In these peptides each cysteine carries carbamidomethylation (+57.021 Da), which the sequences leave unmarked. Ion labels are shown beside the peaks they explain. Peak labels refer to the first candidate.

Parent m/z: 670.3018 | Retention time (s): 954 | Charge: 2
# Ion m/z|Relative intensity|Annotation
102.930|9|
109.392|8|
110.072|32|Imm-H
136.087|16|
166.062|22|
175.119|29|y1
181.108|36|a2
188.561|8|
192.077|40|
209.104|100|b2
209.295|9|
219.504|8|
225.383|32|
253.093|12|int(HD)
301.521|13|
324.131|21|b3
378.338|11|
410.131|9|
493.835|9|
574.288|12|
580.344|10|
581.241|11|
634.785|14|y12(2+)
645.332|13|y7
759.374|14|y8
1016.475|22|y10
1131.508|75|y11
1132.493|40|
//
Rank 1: AHDEQNAAGVGDR
Assignment confidence: 99%
Other candidates: -
Molecular formula: C52H82N20O22 | Precursor error: -1.6 ppm | Cleavages seen: 6 of 12 | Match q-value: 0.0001 | Protein's organism: Streptomyces peucetius | Residues the ladder does not order: E4-Q5, A7-D12

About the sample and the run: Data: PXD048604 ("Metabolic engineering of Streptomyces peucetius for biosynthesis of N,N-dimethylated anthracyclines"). Sample species: Streptomyces peucetius subsp. caesius. The protein sample was treated with trypsin for digestion. Acquired on Q Exactive HF with HCD.